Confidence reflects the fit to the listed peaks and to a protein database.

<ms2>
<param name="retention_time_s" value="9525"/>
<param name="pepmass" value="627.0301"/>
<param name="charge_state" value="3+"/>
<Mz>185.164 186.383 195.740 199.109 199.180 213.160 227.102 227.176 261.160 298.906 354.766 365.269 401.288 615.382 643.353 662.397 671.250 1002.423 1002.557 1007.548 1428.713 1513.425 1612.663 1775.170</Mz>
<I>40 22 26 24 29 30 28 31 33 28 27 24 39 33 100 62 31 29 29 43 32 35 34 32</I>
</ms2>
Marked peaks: y3 +LLR (401.29) | y5 +VD (615.38) | y8 +TYQ (1007.55) | b2 +II (227.18) | b6 (662.40) | a2 (199.18)
Proposed peptide: IIAHINPLTYQVDLLR [fairly confident]
Modifications: none | Calculated mass: 1878.0727 Da | Error: -2.3 ppm | Share of listed intensity explained: 28% | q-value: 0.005 | Stretches of unproven order: A3-N6, P7-L8, T9-Q11, V12-D13, L14-R16

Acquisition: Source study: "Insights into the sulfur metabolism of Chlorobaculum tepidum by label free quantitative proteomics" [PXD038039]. The sample under study is from Chlorobaculum tepidum TLS. Conditions of this sample: material: whole cell lysate; time: 40 hours post incubation. Proteolytic enzyme: trypsin. Spectra were acquired by HCD fragmentation.